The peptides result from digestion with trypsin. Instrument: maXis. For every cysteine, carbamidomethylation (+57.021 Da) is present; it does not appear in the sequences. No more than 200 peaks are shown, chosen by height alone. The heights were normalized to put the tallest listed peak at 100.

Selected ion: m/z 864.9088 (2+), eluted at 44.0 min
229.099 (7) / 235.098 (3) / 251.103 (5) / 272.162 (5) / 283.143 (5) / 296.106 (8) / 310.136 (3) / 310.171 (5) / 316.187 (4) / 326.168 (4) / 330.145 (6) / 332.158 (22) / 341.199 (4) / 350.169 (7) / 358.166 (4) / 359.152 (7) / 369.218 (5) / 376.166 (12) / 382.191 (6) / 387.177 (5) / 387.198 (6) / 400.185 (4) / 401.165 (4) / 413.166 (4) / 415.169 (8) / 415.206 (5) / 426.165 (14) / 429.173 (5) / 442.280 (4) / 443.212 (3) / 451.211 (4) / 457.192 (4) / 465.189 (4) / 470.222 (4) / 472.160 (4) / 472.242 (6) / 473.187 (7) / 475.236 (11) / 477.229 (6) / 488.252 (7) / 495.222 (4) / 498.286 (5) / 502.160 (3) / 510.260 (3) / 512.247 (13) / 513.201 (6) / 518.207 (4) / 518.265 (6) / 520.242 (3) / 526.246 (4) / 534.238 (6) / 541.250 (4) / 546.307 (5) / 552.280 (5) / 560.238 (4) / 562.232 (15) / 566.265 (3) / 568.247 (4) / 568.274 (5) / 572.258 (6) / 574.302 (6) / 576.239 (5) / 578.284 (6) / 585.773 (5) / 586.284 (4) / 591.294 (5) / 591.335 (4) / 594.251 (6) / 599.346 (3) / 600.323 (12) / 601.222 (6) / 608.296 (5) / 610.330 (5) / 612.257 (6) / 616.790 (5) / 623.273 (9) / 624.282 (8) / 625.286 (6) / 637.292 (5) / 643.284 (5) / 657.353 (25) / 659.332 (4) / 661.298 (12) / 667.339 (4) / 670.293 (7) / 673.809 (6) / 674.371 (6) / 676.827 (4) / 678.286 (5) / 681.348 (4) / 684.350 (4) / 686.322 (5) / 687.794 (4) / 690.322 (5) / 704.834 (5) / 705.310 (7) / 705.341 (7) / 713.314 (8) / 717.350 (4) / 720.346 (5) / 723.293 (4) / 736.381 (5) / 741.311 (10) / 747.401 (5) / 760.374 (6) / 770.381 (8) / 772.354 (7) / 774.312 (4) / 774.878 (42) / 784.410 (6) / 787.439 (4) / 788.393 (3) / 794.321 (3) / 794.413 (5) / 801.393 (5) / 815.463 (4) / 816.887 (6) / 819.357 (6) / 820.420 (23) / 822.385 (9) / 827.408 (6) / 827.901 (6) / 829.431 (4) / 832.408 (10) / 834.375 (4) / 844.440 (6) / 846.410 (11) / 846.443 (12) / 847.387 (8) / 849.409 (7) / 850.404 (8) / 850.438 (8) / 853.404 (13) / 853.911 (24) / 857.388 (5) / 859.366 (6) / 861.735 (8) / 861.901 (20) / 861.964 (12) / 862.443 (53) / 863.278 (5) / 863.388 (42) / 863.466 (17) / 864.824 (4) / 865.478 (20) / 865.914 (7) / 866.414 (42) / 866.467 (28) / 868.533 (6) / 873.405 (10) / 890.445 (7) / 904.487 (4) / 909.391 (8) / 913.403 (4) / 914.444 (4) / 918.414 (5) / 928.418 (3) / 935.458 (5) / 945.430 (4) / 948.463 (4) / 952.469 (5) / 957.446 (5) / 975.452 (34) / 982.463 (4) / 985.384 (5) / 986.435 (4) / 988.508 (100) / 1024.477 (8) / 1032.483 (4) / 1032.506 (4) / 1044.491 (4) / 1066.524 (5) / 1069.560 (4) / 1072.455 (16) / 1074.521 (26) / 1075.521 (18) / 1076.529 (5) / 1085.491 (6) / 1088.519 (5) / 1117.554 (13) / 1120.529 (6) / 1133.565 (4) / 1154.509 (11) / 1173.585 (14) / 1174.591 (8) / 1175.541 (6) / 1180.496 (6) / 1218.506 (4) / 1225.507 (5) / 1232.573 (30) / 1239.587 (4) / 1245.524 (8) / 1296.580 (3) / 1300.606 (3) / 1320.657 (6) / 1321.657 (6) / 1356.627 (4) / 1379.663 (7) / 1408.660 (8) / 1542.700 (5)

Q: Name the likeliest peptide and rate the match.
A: VSYFDEPAYGPVQEK
Assignment confidence: confident

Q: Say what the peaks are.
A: b(3)-H2O (332.16) | b(3) (350.17) | internal DEPA (413.17) | internal YFD (426.17) | b(5)-H2O (594.25) | y(5) (600.32) | b(5) (612.26) | y(11)^2+ (616.79) | y(6) (657.35) | y(12)^2+ (690.32) | a(6) (713.31) | b(6)-H2O (723.29) | b(6) (741.31) | y(7) (820.42) | b(8) (909.39) | y(9) (988.51) | b(9) (1072.46) | y(10) (1117.55) | y(11) (1232.57) | y(12) (1379.66) | y(13) (1542.70)